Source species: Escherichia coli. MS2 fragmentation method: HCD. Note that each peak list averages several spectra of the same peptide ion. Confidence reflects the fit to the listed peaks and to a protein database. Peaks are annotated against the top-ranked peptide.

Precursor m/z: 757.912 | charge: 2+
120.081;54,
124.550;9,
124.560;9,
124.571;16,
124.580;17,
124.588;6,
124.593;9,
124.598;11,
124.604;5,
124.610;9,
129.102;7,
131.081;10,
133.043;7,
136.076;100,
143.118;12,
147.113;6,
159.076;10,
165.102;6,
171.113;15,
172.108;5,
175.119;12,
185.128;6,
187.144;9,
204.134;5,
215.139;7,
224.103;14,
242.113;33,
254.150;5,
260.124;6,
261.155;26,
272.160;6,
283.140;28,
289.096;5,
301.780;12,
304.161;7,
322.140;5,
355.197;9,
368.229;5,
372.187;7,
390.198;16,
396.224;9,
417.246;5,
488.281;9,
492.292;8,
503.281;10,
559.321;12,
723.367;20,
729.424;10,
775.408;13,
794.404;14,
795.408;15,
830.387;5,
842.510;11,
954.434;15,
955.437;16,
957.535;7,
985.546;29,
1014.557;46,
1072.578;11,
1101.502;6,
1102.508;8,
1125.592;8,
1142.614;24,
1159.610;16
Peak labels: y1 +R 175.12; y2 +E 304.16; y3 +I 417.25; y4 +A 488.28; y5 +A 559.32; y6 +K[Acetyl] 729.42; y7 +L 842.51; y8 +D 957.54; y9 +G 1014.56; y10 +Q 1142.61; b2 +GT 159.08; b3 +T 260.12; y10-NH3 1125.59; b3-H2O 242.11; b4-H2O 355.20; a2 131.08; imm(K(ac)) 143.12
Interpretation: GTTLQGDLK[Acetyl]AAIER
Certainty: near certain
Modifications: acetylation on K9
Chemical formula: C64H111N19O23
Order not shown by the fragments: G1-T2